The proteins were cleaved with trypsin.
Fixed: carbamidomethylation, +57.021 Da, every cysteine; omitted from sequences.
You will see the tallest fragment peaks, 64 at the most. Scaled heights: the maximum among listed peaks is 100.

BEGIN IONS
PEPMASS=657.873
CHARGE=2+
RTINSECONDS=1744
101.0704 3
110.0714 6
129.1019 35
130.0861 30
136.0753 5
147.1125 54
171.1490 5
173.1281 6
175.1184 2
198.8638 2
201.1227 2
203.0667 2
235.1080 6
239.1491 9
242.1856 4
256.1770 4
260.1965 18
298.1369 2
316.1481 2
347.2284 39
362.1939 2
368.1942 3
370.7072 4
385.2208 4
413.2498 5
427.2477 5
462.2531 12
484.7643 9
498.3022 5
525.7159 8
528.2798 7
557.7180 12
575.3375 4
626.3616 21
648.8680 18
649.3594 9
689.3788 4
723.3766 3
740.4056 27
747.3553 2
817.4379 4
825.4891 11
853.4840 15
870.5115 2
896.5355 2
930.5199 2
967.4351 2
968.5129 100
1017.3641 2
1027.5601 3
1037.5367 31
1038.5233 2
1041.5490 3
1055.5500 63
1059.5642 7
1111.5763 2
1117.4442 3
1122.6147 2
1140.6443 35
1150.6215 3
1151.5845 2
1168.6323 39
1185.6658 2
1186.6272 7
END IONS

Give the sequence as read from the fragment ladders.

The precursor at m/z 657.873 with charge 2+ has a neutral mass of 1313.731 Da.

Beginning at water plus a proton (19.018), read the y ions from the C-terminus:
y1 147.1125: +128.0947 = K
y2 260.1965: +113.0840 = L/I
y3 347.2284: +87.0319 = S
y4 462.2531: +115.0247 = D
y5 575.3375: +113.0844 = L/I
y6 689.3788: +114.0413 = N
y7 817.4379: +128.0591 = Q
y8 930.5199: +113.0820 = L/I
y9 1059.5642: +129.0443 = E
Remainder from the last y ion to MH+: 255.17 = a mass that would fit R + V

Stepping through the b ions from the N-terminus, beginning from a proton (1.007):
b2 256.1770: +255.1697 = a mass that would fit R + V
b3 385.2208: +129.0438 = E
b4 498.3022: +113.0814 = L/I
b5 626.3616: +128.0594 = Q
b6 740.4056: +114.0440 = N
b7 853.4840: +113.0784 = L/I
b8 968.5129: +115.0289 = D
b9 1055.5500: +87.0371 = S
b10 1168.6323: +113.0823 = L/I
From the last b ion up to MH+ less water: 128.10 = K

These steps get as far as [255.1697]ELQNLDSLK, leaving the gaps open. I and L are not distinguished.

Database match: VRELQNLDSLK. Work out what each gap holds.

VR weighs 255.170, for the gap of 255.1697.
Whole peptide: calculated 1313.730 Da, measured 1313.731.

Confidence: 99%
Ions assigned:
| m/z | ion |
|---|---|
| 147.1125 | y1 +K |
| 260.1965 | y2 +L |
| 347.2284 | y3 +S |
| 462.2531 | y4 +D |
| 575.3375 | y5 +L |
| 689.3788 | y6 +N |
| 817.4379 | y7 +Q |
| 930.5199 | y8 +L |
| 1059.5642 | y9 +E |
| 256.1770 | b2 +VR |
| 385.2208 | b3 +E |
| 498.3022 | b4 +L |
| 626.3616 | b5 +Q |
| 740.4056 | b6 +N |
| 370.7072 | b6++ |
| 853.4840 | b7 +L |
| 427.2477 | b7++ |
| 968.5129 | b8 +D |
| 484.7643 | b8++ |
| 1055.5500 | b9 +S |
| 528.2798 | b9++ |
| 1168.6323 | b10 +L |
| 129.1019 | y1-H2O |
| 130.0861 | y1-NH3 |
| 242.1856 | y2-H2O |
| 1041.5490 | y9-H2O |
| 239.1491 | b2-NH3 |
| 368.1942 | b3-NH3 |
| 723.3766 | b6-NH3 |
| 362.1939 | b6-NH3++ |
| 1037.5367 | b9-H2O |
| 1038.5233 | b9-NH3 |
| 1150.6215 | b10-H2O |
| 825.4891 | a7 |
| 648.8680 | prec-H2O++ |
| 649.3594 | prec-NH3++ |
| 173.1281 | internal SL-CO |
| 201.1227 | internal SL |
| 203.0667 | internal DS |
| 298.1369 | internal LDS-H2O |
| 316.1481 | internal LDS |
| 101.0704 | imm. Q |